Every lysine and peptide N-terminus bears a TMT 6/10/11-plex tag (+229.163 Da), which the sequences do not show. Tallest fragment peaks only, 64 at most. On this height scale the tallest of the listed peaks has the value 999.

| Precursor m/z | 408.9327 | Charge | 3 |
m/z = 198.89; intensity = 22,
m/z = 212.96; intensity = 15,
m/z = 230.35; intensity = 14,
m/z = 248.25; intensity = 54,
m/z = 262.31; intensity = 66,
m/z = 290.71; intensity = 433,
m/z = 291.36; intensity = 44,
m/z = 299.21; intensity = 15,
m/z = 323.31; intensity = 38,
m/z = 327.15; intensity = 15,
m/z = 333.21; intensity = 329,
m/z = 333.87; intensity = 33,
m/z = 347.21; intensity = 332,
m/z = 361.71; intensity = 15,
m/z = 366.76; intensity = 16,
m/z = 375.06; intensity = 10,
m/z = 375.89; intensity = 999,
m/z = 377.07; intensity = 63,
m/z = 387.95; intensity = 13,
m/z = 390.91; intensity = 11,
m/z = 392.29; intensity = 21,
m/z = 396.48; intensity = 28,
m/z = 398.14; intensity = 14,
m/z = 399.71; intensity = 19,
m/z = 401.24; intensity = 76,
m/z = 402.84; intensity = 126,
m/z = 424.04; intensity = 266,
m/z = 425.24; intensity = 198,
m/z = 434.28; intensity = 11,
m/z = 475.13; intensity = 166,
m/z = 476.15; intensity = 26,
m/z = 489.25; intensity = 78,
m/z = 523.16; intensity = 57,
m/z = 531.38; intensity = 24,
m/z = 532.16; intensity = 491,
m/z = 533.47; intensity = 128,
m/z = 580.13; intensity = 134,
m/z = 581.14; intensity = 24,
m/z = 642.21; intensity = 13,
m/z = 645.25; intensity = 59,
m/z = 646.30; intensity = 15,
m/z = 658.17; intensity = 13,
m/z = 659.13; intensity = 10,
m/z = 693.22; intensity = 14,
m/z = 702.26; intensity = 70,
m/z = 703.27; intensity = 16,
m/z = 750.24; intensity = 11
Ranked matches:
1) GHVGLGVK - 0.99
Error: +0.6 ppm | Bonds covered: 5 of 7 | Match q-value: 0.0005 | Species: Homo sapiens | Observed mass: 1223.776 Da
Labelled peaks:
475.13: y2
532.16: y3
645.25: y4
323.31: y4++
702.26: y5
401.24: y6++
424.04: b2
523.16: b3
580.13: b4
290.71: b4++
693.22: b5
347.21: b5++
750.24: b6
375.89: b6++
402.84: precursor-H2O+++
476.15: y2 M+1
581.14: b4 M+1
646.30: y4 M+1
703.27: y5 M+1

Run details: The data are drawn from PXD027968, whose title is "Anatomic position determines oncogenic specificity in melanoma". The sample was obtained from Homo sapiens. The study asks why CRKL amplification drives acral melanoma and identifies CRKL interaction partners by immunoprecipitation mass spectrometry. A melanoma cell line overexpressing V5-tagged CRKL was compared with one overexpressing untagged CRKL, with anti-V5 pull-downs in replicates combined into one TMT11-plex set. Conditions of this sample: strain: WM3918; material: melanoma cells; genotype: CRKL overexpression; extract: anti-V5 immunoprecipitation; multiplexed groups: V5-tagged CRKL bait (6 replicates) and untagged CRKL control (5 replicates). Digestion was done with trypsin. Instrument: Orbitrap Fusion Lumos (fragmentation by CID). Low-resolution MS/MS; allow 0.5 m/z on fragment masses.